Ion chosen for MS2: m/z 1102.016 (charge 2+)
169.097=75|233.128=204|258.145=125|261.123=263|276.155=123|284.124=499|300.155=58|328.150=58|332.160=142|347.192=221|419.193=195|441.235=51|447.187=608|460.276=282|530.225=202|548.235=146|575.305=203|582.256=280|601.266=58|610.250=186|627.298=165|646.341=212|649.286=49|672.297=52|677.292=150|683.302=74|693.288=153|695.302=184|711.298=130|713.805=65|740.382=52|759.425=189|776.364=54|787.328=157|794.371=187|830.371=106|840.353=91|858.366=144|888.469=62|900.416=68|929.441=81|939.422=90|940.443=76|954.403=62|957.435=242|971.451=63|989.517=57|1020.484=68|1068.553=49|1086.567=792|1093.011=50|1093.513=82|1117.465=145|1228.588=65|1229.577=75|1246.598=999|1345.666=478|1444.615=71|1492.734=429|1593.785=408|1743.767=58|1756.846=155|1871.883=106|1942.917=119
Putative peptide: YPADYTFVC[Carbamidomethyl]PTELADLAEK (confidence 0.99)
Modifications: carbamidomethylation on C9
Molecular formula: C100H147N21O33S
Calculated mass: 2202.0191 Da
Explained intensity: 88%
Backbone bonds with an ion: 17 of 18
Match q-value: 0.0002
Protein: Alkyl hydroperoxide reductase C (ahpC1, O66779)
Peptide ends: one end was not made by the enzyme
Order taken from the database: E18-K19
Assigned peaks:
169.097=75 <internal-PA>|233.128=204 <a2>|258.145=125 <y2-18>|261.123=263 <b2>|276.155=123 <y2>|284.124=499 <internal-PAD>|300.155=58 <internal-LAD>|328.150=58 <internal-PTE>|332.160=142 <b3>|347.192=221 <y3>|419.193=195 <a4>|441.235=51 <internal-PTEL>|447.187=608 <b4>|460.276=282 <y4>|530.225=202 <?>|548.235=146 <internal-PADYT>|575.305=203 <y5>|582.256=280 <a5>|601.266=58 <?>|610.250=186 <b5>|627.298=165 <internal-PTELAD>|646.341=212 <y6>|649.286=49 <?>|672.297=52 <?>|677.292=150 <?>|683.302=74 <a6>|693.288=153 <b6-18>|695.302=184 <internal-PADYTF>|711.298=130 <b6>|713.805=65 <?>|740.382=52 <?>|759.425=189 <y7>|776.364=54 <?>|787.328=157 <?>|794.371=187 <?>|830.371=106 <a7>|840.353=91 <b7-18>|858.366=144 <b7>|888.469=62 <y8>|900.416=68 <?>|929.441=81 <a8>|939.422=90 <b8-18>|940.443=76 <?>|954.403=62 <?>|957.435=242 <b8>|971.451=63 <?>|989.517=57 <y9>|1020.484=68 <y18(2+)>|1068.553=49 <y10-18>|1086.567=792 <y10>|1093.011=50 <precursor-18(2+)>|1093.513=82 <precursor-17(2+)>|1117.465=145 <b9>|1228.588=65 <y11-18>|1229.577=75 <y11-17>|1246.598=999 <y11>|1345.666=478 <y12>|1444.615=71 <b12>|1492.734=429 <y13>|1593.785=408 <y14>|1743.767=58 <b15>|1756.846=155 <y15>|1871.883=106 <y16>|1942.917=119 <y17>

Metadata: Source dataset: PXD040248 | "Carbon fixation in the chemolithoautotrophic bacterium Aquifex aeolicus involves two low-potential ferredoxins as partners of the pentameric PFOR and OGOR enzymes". Species sampled: Aquifex aeolicus. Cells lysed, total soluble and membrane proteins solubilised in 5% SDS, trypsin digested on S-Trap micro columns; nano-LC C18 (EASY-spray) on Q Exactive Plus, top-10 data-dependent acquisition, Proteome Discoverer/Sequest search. Recorded for this sample: strain: VF5; material: cells; medium: SME mineral medium with thiosulfate under H2/CO2; time: late exponential phase; extract: total protein extract (5% SDS), S-Trap digestion. The proteins were cleaved with trypsin. Fragmentation method: HCD.